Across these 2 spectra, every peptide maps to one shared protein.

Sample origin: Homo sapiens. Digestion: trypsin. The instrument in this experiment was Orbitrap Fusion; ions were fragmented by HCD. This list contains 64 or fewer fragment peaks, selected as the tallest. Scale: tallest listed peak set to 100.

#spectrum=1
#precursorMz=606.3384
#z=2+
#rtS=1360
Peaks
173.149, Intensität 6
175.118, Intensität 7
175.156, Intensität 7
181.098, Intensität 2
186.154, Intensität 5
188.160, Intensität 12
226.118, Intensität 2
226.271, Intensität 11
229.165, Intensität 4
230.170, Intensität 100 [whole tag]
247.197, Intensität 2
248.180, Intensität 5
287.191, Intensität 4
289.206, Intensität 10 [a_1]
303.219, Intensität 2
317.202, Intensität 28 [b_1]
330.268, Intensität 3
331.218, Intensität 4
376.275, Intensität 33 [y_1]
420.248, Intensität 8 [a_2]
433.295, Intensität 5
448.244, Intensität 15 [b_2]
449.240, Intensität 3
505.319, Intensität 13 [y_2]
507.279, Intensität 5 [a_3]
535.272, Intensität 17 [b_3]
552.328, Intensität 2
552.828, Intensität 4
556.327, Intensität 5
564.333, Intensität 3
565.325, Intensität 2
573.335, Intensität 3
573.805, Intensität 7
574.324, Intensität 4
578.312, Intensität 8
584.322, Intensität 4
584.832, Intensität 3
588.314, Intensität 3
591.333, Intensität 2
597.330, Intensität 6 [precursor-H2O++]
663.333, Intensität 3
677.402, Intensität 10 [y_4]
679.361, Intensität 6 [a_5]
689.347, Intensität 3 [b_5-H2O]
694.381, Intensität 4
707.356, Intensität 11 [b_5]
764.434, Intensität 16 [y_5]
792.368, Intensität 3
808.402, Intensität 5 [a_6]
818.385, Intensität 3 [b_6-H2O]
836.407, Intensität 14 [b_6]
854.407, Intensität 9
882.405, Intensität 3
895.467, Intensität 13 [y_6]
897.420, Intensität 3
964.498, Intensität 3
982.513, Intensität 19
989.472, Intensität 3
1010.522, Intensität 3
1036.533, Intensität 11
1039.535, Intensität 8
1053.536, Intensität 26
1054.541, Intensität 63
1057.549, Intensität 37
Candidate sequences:
- (tmt)-SMSATEK(tmt) | 95%

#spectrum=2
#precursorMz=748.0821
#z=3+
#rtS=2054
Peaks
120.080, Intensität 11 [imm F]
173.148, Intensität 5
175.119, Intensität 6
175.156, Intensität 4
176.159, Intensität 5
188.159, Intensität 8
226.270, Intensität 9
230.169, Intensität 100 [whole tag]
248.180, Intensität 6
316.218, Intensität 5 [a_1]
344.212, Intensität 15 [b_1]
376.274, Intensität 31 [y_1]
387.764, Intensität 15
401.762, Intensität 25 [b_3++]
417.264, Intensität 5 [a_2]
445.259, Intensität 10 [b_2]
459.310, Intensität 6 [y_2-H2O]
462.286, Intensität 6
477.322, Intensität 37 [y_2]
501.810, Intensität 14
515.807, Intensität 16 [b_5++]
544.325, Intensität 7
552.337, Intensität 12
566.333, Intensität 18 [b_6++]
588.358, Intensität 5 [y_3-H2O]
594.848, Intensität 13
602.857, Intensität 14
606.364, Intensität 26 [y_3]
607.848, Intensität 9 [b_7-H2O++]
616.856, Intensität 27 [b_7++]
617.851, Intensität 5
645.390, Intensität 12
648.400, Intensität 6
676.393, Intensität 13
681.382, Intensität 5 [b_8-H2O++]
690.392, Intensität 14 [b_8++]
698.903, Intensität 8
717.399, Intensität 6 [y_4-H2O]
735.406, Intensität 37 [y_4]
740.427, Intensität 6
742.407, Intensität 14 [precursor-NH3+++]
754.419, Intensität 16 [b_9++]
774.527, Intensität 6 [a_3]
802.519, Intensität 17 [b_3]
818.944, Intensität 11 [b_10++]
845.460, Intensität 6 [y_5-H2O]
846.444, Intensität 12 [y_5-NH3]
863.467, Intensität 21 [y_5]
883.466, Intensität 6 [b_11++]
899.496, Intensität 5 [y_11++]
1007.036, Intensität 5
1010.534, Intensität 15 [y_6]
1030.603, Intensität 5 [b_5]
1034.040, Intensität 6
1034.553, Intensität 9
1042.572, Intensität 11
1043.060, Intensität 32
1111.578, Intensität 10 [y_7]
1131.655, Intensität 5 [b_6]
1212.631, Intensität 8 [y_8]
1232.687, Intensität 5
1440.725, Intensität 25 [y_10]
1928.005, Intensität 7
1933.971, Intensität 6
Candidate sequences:
- (tmt)-NTK(tmt)PMTTFQEETK(tmt) | 99%

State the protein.
Mitochondrial nucleoid-associated protein 1 (MTNAP1, Q9BSJ5).

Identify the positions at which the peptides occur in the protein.
NTKPMTTFQEETK (125-137), SMSATEK (316-322).

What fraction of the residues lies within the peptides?
Coverage 3% (20/609 residues).